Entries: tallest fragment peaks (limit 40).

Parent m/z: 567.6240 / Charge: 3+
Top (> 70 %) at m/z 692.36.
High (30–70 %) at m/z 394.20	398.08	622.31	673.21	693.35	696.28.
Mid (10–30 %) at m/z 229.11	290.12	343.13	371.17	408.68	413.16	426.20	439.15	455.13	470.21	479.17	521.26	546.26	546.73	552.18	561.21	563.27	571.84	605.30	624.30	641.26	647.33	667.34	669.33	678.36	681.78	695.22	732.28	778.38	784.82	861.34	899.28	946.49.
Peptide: unassigned
Observed mass: 1699.850 Da

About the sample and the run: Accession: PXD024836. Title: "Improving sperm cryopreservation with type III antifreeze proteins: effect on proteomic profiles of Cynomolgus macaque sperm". Experimental condition: organism: Macaca fascicularis; material: sperm. Cleavage enzyme: trypsin. Acquired on timsTOF Pro.